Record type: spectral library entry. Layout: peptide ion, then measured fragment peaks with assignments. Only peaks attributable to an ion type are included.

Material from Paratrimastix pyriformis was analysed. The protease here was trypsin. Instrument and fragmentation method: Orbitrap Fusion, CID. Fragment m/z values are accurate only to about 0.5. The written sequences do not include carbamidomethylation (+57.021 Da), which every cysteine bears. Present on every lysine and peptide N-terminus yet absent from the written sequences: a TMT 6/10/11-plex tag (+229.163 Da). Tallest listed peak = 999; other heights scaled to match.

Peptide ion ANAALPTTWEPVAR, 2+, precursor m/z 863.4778
  301.21/50 [b1]
  387.25/26 [a2]
  415.25/116 [b2]
  425.30/49 [y4-NH3]
  442.38/287 [y4]
  458.32/79 [a3]
  486.28/179 [b3]
  529.35/55 [a4]
  557.28/470 [b4]
  558.20/39 [b4 iso1]
  571.26/26 [y5]
  642.38/79 [a5]
  670.40/583 [b5]
  671.48/49 [b5 iso1]
  757.33/38 [y6]
  841.29/80 [y7-NH3]
  854.80/263 [p-H2O^2]
  951.57/28 [b8-H2O]
  959.51/25 [y8]
  969.59/43 [b8]
  1038.63/30 [y9-H2O]
  1039.83/21 [y9-H2O iso1]
  1056.73/999 [y9]
  1155.73/35 [b9]
  1169.70/178 [y10]
  1170.77/39 [y10 iso1]
  1240.76/183 [y11]
  1284.89/322 [b10]
  1311.80/78 [y12]
  1425.86/124 [y13]
  1551.93/40 [b13]
Assignment confidence: confident